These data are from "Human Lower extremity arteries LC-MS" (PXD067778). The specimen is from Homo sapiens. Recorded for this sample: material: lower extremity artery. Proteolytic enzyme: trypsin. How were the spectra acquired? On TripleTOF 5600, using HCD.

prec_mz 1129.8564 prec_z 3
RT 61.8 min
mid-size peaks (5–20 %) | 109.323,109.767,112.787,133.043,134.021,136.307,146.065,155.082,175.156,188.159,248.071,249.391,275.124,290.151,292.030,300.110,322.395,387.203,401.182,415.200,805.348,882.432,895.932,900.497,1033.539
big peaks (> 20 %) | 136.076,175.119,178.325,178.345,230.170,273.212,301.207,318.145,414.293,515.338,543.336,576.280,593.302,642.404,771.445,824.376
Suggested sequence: (+229.16)-ALEVEEC(+57.02)RC(+57.02)PPGYIGLSC(+57.02)QDC(+57.02)APGYTR (90%)
Modified residues: a TMT 6/10/11-plex tag on the N-terminus, carbamidomethylation on C7, carbamidomethylation on C9, carbamidomethylation on C18 and carbamidomethylation on C21
Chemical formula: C139[13C]4H224N39[15N]O47S4
Monoisotopic mass: 3386.5355 Da
Intensity explained: 65%
Backbone bonds with an ion: 10 of 26
Species: Homo sapiens
Observed mass: 3386.547 Da
Ion assignments: 133.043 imm C(cam), 136.076 imm Y, 155.082 int PG, 175.119 y1, 230.170 tag ion, 248.071 int SC(+57.02), 273.212 a1, 301.207 b1, 318.145 int PGY, 414.293 b2, 415.200 int PPGY, 515.338 a3, 543.336 b3, 576.280 y5-NH3, 593.302 y5, 642.404 b4, 771.445 b5, 824.376 y7, 895.932 b13(2+), 900.497 b6